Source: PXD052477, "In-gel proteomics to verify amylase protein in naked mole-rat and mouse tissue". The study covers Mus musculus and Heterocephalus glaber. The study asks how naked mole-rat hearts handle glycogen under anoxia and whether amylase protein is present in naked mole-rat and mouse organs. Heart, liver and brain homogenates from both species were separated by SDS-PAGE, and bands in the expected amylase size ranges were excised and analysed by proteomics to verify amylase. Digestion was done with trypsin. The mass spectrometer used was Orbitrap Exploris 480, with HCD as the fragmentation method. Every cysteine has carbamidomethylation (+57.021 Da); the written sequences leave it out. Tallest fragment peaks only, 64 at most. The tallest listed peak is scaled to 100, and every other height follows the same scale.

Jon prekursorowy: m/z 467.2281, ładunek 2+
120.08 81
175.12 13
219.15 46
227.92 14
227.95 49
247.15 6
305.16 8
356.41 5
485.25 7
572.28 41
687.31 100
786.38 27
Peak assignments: y1+ +R = 175.12, y3+ +YF = 485.25, y4+ +S = 572.28, y5+ +D = 687.31, y6+ +V = 786.38, b2+ +FV = 247.15, y2-NH3+ = 305.16, a2+ = 219.15, imm(F) = 120.08
Assignment: FVDSYFR
Match confidence: 0.99
Modified residues: none
Molecular formula: C45H60N10O12
Calculated monoisotopic mass: 932.4392 Da
Bond coverage: 5 of 6
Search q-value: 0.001
Protein: Acetyl-coenzyme A synthetase (Acss1, G5BJV6)
Protein positions: 495-501
Measured neutral mass: 932.442 Da
Order taken from the database: Y5-F6